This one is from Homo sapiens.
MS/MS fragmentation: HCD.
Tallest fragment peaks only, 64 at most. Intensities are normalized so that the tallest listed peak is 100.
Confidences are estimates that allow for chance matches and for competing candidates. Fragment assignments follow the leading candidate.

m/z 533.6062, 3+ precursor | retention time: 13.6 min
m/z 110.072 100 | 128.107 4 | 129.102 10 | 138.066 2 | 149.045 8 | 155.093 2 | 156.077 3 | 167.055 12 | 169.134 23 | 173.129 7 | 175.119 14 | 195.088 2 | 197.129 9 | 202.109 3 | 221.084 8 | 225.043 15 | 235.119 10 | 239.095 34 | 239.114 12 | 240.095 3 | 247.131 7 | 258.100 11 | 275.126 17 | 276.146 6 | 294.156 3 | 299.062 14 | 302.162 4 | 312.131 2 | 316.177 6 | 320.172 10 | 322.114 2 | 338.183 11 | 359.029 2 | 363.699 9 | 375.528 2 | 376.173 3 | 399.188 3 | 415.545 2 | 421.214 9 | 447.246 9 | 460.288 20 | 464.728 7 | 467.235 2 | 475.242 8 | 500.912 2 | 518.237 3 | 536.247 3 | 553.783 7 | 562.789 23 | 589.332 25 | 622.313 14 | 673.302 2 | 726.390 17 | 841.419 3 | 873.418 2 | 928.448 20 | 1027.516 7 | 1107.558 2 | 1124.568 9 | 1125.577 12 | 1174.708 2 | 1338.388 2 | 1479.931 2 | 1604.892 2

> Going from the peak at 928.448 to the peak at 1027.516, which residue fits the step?
Gap 99.068: valine (V), residue mass 99.068.

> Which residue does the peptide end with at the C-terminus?
R = arginine.

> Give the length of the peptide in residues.
It has 14 residues.

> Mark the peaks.
175.119 is y(1) +R; 460.288 is y(4) +ATL; 589.332 is y(5) +E; 726.390 is y(6) +H; 363.699 is y(6)++; 841.419 is y(7) +D; 421.214 is y(7)++; 928.448 is y(8) +S; 464.728 is y(8)++; 1027.516 is y(9) +V; 1124.568 is y(10) +P; 562.789 is y(10)++; 338.183 is b(3) +VTH; 475.242 is b(4) +H; 873.418 is b(8); 553.783 is y(10)-H2O++; 622.313 is y(11)-H2O++; 320.172 is b(3)-H2O; 173.129 is a(2); 447.246 is a(4); 169.134 is internal PV-CO; 197.129 is internal PV; 235.119 is internal HP; 239.114 is internal TH; 247.131 is internal HH-CO; 275.126 is internal HH; 376.173 is internal THH; 399.188 is internal PVSD; 536.247 is internal PVSDH; 110.072 is immonium H; 1125.577 is y(10) 13C

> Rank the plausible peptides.
1. VTHHPVSDHEATLR (confidence 0.99)

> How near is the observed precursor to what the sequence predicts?
The expected m/z is 533.6060, making the error +0.4 ppm.